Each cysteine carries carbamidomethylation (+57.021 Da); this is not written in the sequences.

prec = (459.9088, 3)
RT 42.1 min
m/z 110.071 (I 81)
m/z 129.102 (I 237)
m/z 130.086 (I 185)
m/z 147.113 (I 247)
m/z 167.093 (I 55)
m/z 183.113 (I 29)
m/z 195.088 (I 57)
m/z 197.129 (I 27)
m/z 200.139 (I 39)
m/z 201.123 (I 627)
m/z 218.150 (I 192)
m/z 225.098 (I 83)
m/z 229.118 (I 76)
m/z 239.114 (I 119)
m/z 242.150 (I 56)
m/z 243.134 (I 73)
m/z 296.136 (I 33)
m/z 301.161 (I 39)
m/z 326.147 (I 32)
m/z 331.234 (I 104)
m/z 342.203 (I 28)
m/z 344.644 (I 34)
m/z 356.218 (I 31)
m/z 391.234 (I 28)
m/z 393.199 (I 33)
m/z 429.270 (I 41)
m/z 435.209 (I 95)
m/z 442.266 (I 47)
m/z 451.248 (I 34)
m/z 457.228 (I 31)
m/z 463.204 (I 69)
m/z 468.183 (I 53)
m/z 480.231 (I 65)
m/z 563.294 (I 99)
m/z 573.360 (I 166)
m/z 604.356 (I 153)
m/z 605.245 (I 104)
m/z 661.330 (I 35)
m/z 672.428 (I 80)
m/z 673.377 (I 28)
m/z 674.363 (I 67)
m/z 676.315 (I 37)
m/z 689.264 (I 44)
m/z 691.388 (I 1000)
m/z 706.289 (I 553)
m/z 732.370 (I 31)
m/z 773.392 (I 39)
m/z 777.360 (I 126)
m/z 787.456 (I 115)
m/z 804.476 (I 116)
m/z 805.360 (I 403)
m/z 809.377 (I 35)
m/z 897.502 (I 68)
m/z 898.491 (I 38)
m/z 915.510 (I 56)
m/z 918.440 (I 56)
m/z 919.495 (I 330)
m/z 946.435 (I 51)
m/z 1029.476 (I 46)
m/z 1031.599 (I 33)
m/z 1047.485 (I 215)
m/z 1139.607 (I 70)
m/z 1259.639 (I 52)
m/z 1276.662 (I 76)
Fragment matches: 147.113 -> y1, 218.150 -> y2, 331.234 -> y3, 573.360 -> y5, 672.428 -> y6, 787.456 -> y7, 915.510 -> y8, 1139.607 -> y10, 1276.662 -> y11, 239.114 -> b2, 326.147 -> b3, 463.204 -> b4, 296.136 -> b5(2+), 706.289 -> b6, 805.360 -> b7, 918.440 -> b8, 1047.485 -> b9, 129.102 -> y1-H2O, 130.086 -> y1-NH3, 200.139 -> y2-H2O, 201.123 -> y2-NH3, 442.266 -> y4-H2O, 897.502 -> y8-H2O, 898.491 -> y8-NH3, 1259.639 -> y11-NH3, 689.264 -> b6-NH3, 344.644 -> b6-H2O(2+), 1029.476 -> b9-H2O, 435.209 -> a4, 777.360 -> a7, 225.098 -> internal-HS, 243.134 -> internal-IE, 342.203 -> internal-VIE, 356.218 -> internal-IEL, 457.228 -> internal-DVIE, 468.183 -> internal-SHQD, 110.071 -> Imm-H
Proposed sequence: THSHQDVIELAK
Confidence in the match: confident, 99%
PTMs: none
Precursor mass error: -0.2 ppm
Explained intensity: 63%
Backbone bonds with an ion: 11 of 11
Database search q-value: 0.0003
Probable co-eluting peptide: DLSGRPFK (2+, m/z 460.25): 229.118 -> b2, 391.234 -> y3, 604.356 -> y5, 691.388 -> y6, 773.392 -> b7, 804.476 -> y7

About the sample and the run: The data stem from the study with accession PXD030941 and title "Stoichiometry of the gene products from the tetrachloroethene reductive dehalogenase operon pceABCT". The enzyme used for digestion was trypsin. Instrument of acquisition: Orbitrap Exploris 480.